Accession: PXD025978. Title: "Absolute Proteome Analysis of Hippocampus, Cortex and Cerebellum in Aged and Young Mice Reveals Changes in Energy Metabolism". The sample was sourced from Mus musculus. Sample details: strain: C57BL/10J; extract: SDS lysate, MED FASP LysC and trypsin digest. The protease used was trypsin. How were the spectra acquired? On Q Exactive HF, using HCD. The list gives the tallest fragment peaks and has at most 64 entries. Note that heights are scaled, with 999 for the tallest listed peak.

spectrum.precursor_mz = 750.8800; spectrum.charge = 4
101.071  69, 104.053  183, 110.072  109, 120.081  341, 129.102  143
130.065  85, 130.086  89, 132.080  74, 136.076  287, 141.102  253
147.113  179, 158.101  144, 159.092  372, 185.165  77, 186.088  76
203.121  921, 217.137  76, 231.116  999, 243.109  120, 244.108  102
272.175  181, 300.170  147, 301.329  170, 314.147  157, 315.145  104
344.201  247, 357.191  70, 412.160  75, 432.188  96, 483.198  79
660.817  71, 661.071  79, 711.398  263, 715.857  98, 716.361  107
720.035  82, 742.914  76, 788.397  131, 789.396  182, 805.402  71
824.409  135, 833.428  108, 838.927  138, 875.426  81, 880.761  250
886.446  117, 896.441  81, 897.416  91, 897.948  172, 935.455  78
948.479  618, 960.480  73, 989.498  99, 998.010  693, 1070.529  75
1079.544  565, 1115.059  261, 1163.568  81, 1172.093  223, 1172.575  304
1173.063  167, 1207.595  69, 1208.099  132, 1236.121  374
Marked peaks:
ion	m/z
y1 +K	147.113
y12++	711.398
y14++ +ED	833.428
y15++ +E	897.948
y16++ +T	948.479
y17++ +V	998.010
y18++ +Y	1079.544
y18+++	720.035
y19++ +A	1115.059
y20++ +N	1172.093
y21++ +A	1207.595
y21+++	805.402
y22++ +G	1236.121
y22+++	824.409
y23+++ +W	886.446
b2 +MV	231.116
b3 +I	344.201
y1-H2O	129.102
y1-NH3	130.086
y17-NH3++	989.498
y18-H2O++	1070.529
y20-NH3++	1163.568
a2	203.121
internal-AN	186.088
internal-GAN	243.109
internal-WG	244.108
internal-IW-CO	272.175
internal-IW	300.170
internal-GANA	314.147
internal-WGA	315.145
internal-IWG	357.191
immonium Q	101.071
immonium M	104.053
immonium Y	136.076
immonium W	159.092
y21++ 13C	1208.099
Candidate peptides:
1. MVIWGANAYVTEEDSRIYQGIRDVSK	confident
Formula: C132H206N36O42S; Intensity explained: 71%; Bond coverage: 13 of 25; Taxon: Mus musculus; Residues whose order the peaks leave open: M1-V2, E13-D14, S15-S25